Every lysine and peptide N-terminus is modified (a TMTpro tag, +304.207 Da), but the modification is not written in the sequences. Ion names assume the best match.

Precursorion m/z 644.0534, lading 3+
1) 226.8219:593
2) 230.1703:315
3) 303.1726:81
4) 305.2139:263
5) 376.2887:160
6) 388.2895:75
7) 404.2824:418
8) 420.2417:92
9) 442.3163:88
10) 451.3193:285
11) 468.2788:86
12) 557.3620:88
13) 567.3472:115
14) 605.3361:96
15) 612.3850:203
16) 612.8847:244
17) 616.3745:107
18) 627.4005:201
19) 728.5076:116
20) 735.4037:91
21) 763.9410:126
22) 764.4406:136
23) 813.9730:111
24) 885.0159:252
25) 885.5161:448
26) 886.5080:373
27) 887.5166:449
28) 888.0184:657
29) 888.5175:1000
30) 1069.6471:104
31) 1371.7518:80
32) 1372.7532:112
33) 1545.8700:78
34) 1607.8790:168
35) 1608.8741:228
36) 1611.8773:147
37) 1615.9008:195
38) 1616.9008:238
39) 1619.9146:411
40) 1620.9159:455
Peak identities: y1 = 451.3193, y2++ = 442.3163, y4++ = 557.3620, y7++ = 763.9410, b1 = 404.2824, b2 = 567.3472, a1 = 376.2887, cleaved tag = 305.2139, y7++ iso1 = 764.4406
Leading candidate: VYSYTEKK
How sure: strong, 90%
Modifications: only the fixed ones; Error: -0.5 ppm; Bonds covered: 5 of 7; Measured neutral mass: 1929.138 Da

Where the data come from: Protease used: trypsin. Instrument: Orbitrap Fusion Lumos.